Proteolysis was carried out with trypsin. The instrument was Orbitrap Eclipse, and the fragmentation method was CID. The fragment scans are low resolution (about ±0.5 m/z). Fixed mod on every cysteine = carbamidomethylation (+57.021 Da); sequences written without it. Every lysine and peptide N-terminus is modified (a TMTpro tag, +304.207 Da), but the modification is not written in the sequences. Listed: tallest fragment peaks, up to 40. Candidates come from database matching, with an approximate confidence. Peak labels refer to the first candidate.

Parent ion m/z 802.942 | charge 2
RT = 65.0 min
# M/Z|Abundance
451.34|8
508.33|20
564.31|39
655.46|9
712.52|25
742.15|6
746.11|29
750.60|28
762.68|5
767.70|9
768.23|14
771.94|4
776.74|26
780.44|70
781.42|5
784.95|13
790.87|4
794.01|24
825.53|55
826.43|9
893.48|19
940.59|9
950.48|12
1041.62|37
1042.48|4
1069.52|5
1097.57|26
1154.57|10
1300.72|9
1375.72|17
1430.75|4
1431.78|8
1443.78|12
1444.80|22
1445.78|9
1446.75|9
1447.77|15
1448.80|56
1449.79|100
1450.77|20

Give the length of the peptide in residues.
The peptide is 10 residues long.

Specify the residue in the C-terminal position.
Lysine, symbol K.

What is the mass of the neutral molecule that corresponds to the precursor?
First m/z − 1.00728, then × 2: 1603.869 Da.

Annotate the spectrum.
451.34 = y1, 508.33 = y2, 655.46 = y3, 712.52 = y4, 825.53 = y5, 940.59 = y6, 1041.62 = y7, 564.31 = b3, 780.44 = b5, 893.48 = b6, 950.48 = b7, 1097.57 = b8, 1154.57 = b9, 1069.52 = a8, 794.01 = precursor-H2O²⁺, 781.42 = b5+i, 826.43 = y5+i, 1042.48 = y7+i

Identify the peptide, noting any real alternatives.
GSDTDLGFGK
Certainty: 99%

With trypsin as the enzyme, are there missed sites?
No missed sites.

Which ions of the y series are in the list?
y1, y2, y3, y4, y5, y6 and y7.